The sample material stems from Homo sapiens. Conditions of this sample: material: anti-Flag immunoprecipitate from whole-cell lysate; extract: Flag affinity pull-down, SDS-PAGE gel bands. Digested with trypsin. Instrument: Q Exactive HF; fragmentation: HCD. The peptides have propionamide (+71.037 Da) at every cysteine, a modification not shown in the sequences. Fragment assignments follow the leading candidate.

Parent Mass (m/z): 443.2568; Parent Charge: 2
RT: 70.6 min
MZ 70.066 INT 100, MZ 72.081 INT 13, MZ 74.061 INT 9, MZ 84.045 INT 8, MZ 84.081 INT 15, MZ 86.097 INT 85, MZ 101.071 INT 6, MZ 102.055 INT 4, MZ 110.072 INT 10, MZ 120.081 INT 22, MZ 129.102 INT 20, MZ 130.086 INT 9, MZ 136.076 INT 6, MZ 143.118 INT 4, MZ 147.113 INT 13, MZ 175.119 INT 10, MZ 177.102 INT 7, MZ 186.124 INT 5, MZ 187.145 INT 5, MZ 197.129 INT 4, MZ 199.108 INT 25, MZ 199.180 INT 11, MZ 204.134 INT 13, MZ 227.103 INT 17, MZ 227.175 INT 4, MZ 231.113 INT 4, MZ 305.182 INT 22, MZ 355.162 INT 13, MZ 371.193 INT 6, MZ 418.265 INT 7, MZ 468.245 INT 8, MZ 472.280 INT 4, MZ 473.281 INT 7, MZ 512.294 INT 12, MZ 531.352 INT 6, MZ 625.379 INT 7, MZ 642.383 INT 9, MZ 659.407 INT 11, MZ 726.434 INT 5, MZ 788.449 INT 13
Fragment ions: 147.11 (y1) | 204.13 (y2) | 305.18 (y3) | 418.27 (y4) | 531.35 (y5) | 659.41 (y6) | 788.45 (y7) | 227.10 (b2) | 355.16 (b3) | 468.25 (b4) | 129.10 (y1-H2O) | 130.09 (y1-NH3) | 186.12 (y2-H2O) | 642.38 (y6-NH3) | 199.11 (a2) | 199.18 (internal-LI-CO) | 227.18 (internal-LI) | 371.19 (internal-EQL) | 70.07 (P immonium) | 74.06 (T immonium) | 84.05 (E-H2O immonium) | 84.08 (K-NH3 immonium) | 86.10 (L/I immonium) | 101.07 (Q immonium) | 102.06 (E immonium)
Proposed peptide: PEQLITGK
Confidence in the match: 99%
Calculated mass: 884.4967 Da
Error: +2.6 ppm
Intensity explained: 79%
Backbone bonds with an ion: 7 of 7